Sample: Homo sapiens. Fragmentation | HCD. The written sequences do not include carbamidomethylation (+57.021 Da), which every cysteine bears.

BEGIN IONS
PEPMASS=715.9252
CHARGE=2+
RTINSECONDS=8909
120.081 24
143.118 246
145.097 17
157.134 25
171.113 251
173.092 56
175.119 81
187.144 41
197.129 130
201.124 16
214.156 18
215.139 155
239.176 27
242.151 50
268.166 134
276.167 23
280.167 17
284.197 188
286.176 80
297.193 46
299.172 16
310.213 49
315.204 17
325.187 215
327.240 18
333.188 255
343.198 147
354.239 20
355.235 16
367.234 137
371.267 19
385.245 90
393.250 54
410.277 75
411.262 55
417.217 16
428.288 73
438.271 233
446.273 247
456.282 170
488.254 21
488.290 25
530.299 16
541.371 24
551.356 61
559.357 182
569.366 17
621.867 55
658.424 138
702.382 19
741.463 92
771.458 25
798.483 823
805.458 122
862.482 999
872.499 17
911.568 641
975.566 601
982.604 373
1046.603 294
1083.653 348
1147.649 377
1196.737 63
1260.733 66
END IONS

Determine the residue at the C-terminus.
R (arginine).

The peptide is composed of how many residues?
It has 14 residues.

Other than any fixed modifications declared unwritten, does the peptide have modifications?
Yes: oxidation on M8.

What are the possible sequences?
GILTAIGM(ox)VLLGTR
Match confidence: firm
Runners-up: none in contention

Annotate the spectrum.
143.118 [a2]; 145.097 [internal-TA-CO]; 171.113 [b2]; 173.092 [internal-TA]; 175.119 [y1]; 187.144 [internal-LT-CO]; 197.129 [internal-LT-H2O]; 215.139 [internal-LT]; 242.151 [internal-AIG]; 268.166 [internal-LTA-H2O]; 276.167 [y2]; 284.197 [b3]; 286.176 [internal-LTA]; 333.188 [y3]; 343.198 [internal-TAIG]; 367.234 [b4-H2O]; 385.245 [b4]; 417.217 [internal-IGM(ox)V]; 428.288 [a5]; 438.271 [b5-H2O]; 446.273 [y4]; 456.282 [b5]; 488.290 [y9²⁺]; 541.371 [a6]; 551.356 [b6-H2O]; 559.357 [y5]; 569.366 [b6]; 621.867 [y12-H2O²⁺]; 658.424 [y6]; 741.463 [y7-CH4SO]; 798.483 [y8-CH4SO]; 805.458 [y7]; 862.482 [y8]; 872.499 [b9]; 911.568 [y9-CH4SO]; 975.566 [y9]; 982.604 [y10-CH4SO]; 1046.603 [y10]; 1083.653 [y11-CH4SO]; 1147.649 [y11]; 1196.737 [y12-CH4SO]; 1260.733 [y12]

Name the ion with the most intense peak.
You are looking at y8 at m/z 862.482, which corresponds to the last 8 residues (GMVLLGTR), charge 1+.

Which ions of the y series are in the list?
y1, y2, y3, y4, y5, y6, y7, y8, y9, y10, y11 and y12.

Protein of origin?
Serpin B13 (SERPINB13, Q9UIV8), residues 33 to 46.

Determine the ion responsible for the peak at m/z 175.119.
You are looking at y1 at m/z 175.119, which corresponds to the last residue (R), charge 1+.